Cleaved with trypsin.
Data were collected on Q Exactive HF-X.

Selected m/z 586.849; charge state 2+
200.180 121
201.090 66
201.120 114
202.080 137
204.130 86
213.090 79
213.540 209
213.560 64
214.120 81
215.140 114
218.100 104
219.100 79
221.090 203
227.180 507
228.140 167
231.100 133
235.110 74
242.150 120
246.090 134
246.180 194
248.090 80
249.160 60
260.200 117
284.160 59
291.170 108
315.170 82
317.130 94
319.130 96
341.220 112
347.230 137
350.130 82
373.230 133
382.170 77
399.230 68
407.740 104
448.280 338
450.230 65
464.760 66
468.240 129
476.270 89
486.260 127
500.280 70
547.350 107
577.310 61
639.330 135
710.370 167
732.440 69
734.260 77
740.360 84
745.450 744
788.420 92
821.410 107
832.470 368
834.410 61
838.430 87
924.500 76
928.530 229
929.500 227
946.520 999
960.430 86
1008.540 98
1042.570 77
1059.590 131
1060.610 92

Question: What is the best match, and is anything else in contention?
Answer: ILNSPTVTSIK (0.99)

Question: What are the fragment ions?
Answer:
| m/z | ion |
|---|---|
| 260.20 | y2 |
| 347.23 | y3 |
| 448.28 | y4 |
| 547.35 | y5 |
| 745.45 | y7 |
| 373.23 | y7++ |
| 832.47 | y8 |
| 946.52 | y9 |
| 1059.59 | y10 |
| 227.18 | b2 |
| 341.22 | b3 |
| 407.74 | y8-H2O++ |
| 928.53 | y9-H2O |
| 929.50 | y9-NH3 |
| 464.76 | y9-H2O++ |
| 1042.57 | y10-NH3 |
| 315.17 | int LNS |
| 486.26 | int PTVTS |

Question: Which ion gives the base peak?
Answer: For m/z 946.520, the assignment is y9: the last 9 residues (NSPTVTSIK), charge 1+.